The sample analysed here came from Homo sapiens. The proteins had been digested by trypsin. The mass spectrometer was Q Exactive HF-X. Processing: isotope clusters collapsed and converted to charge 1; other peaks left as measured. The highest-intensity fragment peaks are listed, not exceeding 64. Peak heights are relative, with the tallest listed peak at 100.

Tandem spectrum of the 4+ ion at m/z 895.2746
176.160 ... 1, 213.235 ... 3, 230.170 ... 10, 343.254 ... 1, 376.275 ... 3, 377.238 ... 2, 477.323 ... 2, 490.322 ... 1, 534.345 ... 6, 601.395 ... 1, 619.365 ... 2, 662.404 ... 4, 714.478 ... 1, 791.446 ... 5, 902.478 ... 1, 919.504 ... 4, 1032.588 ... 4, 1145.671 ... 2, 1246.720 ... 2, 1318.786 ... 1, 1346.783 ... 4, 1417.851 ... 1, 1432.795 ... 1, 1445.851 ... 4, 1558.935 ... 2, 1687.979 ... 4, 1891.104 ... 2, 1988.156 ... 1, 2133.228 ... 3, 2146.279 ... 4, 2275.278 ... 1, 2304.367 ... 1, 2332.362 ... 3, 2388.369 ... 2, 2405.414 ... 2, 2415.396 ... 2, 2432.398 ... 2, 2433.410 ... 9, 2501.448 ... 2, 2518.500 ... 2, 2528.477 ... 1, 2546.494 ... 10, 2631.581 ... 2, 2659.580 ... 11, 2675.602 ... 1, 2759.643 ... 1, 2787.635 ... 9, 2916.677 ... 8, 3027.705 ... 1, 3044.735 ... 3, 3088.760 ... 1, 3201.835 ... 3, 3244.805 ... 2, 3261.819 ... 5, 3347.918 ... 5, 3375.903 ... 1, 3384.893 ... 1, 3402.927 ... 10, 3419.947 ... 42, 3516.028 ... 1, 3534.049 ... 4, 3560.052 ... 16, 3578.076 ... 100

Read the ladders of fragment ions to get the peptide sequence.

From precursor m/z 895.2746 and charge 4+, the neutral mass comes to 3577.069 Da.

Take water plus a proton (19.018) as the start and read the y series from the C-terminus:
y1 376.275: +357.257 = K(+229.16)
y2 477.323: +101.048 = T
y3 534.345: +57.022 = G
y4 662.404: +128.059 = Q
y5 791.446: +129.042 = E
y6 919.504: +128.058 = Q
y7 1032.588: +113.084 = L/I
y8 1145.671: +113.083 = L/I
y9 1246.720: +101.049 = T
y10 1432.795: +186.075 = W
y12 1891.104: +458.309 = maybe K(+229.16) + T; order not shown
y14 2133.228: +242.124 = maybe E + L/I; order not shown
y(n) 3088.760: +955.532 = a gap that this step does not resolve
y(n) 3201.835: +113.075 = L/I
From: last y ion; to: whole peptide (MH+); difference: 376.24 = F with the terminal +229.16

b ions read from the N-terminal end; the starting point is a proton (1.007):
b1 377.238: +376.231 = F with the terminal +229.16
b2 490.322: +113.084 = L/I
b3 619.365: +129.043 = E
b(n) 1346.783: +727.418 = a gap that this step does not resolve
b(n) 1445.851: +99.068 = V
b(n) 1558.935: +113.084 = L/I
b(n) 1687.979: +129.044 = E
b(n) 2146.279: +458.300 = maybe K(+229.16) + T; order not shown
b(n) 2332.362: +186.083 = W
b(n) 2433.410: +101.048 = T
b(n) 2546.494: +113.084 = L/I
b(n) 2659.580: +113.086 = L/I
b(n) 2787.635: +128.055 = Q
b(n) 2916.677: +129.042 = E
b(n) 3044.735: +128.058 = Q
From the final b ion to the whole peptide (MH+ minus water): 515.33 = a gap that this step does not resolve

These singly charged ions give only part of the sequence: [TMT6plex]-FLE[727.418 Da]VLE[458.300 Da]WTLLQEQGTK[TMT6plex]. I and L are not distinguished.

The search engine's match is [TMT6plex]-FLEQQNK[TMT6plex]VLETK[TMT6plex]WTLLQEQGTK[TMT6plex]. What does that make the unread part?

727.418 = QQNK[TMT6plex] (calculated 727.418)
458.300 = TK[TMT6plex] (calculated 458.306)
The whole peptide comes to 3577.069 Da, against 3577.069 measured.

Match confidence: confident, 99%
Peaks accounted for: {"230.170": "intact tag", "376.275": "y1", "377.238": "b1", "477.323": "y2", "490.322": "b2", "534.345": "y3", "619.365": "b3", "662.404": "y4", "791.446": "y5", "902.478": "y6-NH3", "919.504": "y6", "1032.588": "y7", "1145.671": "y8", "1246.720": "y9", "1318.786": "a7", "1346.783": "b7", "1417.851": "a8", "1432.795": "y10", "1445.851": "b8", "1558.935": "b9", "1687.979": "b10", "1891.104": "y12", "2133.228": "y14", "2146.279": "b12", "2304.367": "a13", "2332.362": "b13", "2405.414": "a14", "2415.396": "b14-H2O", "2433.410": "b14", "2518.500": "a15", "2528.477": "b15-H2O", "2546.494": "b15", "2631.581": "a16", "2659.580": "b16", "2759.643": "a17", "2787.635": "b17", "2916.677": "b18", "3027.705": "b19-NH3", "3044.735": "b19", "3088.760": "y20", "3201.835": "y21", "3578.076": "prec"}